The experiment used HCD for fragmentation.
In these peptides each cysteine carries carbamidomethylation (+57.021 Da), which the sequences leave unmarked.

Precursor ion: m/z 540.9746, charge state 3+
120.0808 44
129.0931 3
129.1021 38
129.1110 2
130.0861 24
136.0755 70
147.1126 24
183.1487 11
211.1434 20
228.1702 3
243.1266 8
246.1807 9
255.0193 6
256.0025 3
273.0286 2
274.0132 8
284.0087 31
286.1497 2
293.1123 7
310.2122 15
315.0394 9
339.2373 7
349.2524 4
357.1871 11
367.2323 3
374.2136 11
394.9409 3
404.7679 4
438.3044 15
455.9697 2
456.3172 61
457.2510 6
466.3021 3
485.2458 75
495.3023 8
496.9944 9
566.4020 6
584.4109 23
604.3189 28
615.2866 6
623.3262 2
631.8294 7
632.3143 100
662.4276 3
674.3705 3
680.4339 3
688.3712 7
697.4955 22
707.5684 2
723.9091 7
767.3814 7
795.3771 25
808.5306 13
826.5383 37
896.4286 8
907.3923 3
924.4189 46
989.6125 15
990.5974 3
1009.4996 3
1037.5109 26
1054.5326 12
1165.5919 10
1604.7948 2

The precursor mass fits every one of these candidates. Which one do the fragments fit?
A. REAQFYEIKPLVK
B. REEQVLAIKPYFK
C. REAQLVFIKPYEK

REAQFYEIKPLVK, candidate A.

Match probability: 99%
Interpreted peaks:
  632.31 b5
  485.25 b4
  136.08 immonium Y
  456.32 y4
  924.42 b7
  120.08 immonium F
  129.10 y1-H2O
  826.54 y7
  604.32 a5
  1037.51 b8
  795.38 b6
  147.11 y1
  130.09 y1-NH3
  584.41 y5
  697.50 y6
  211.14 int. PL
  310.21 int. PLV
  438.30 y4-H2O
  808.53 y7-H2O
  357.19 b3
  183.15 int. PL-CO
  1165.59 b9
  246.18 y2
  896.43 a7
  495.30 y8++
  243.13 b4++
  767.38 a6
  293.11 int. YE
  688.37 b11++
  723.91 y12-H2O++
  339.24 int. IKP
  631.83 b10++
  457.25 a4
  615.29 b5-NH3
  349.25 y6++
  404.77 y7-H2O++
  907.39 b7-NH3
  228.17 y2-H2O
  286.15 b2
  129.11 a1